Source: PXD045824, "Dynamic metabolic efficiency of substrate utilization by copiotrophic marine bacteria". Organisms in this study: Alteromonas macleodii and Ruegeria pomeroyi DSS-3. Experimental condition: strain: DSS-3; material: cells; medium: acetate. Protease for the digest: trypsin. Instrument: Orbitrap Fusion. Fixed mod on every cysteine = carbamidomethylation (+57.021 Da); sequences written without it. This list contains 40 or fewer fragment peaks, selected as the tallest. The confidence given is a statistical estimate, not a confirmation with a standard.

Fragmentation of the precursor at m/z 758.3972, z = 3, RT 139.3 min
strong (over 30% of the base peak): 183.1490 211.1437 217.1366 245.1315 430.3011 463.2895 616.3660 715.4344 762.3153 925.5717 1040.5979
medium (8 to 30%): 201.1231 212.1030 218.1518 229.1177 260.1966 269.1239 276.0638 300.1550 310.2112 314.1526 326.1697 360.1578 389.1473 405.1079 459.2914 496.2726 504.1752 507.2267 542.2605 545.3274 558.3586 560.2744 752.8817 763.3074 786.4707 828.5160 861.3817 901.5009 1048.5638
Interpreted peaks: internal PL-CO (183.15) | internal VT (201.12) | internal PL (211.14) | a2 (217.14) | internal EV (229.12) | b2 (245.13) | y2 (260.20) | internal CD (276.06) | internal ALD (300.16) | internal PLV (310.21) | internal LDP (326.17) | internal ICD (389.15) | internal CDE (405.11) | y4 (430.30) | y9++ (463.29) | internal PLVAD (496.27) | internal CDEV (504.18) | y5 (545.33) | y6 (616.37) | y7 (715.43) | b6 (762.32) | y8 (828.52) | b7 (861.38) | y9 (925.57) | y10 (1040.60)
Top hit: MIICDEVTSALDPLVADGILK (99%)
Mods: only the fixed ones | Elemental formula: C99H169N23O33S2 | Precursor error: +0.1 ppm | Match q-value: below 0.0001 | Protein's organism: Ruegeria pomeroyi | Neutral mass: 2272.170 Da | Residues whose order the peaks leave open: M1-I2, I3-E6, T8-L11, G18-I19, L20-K21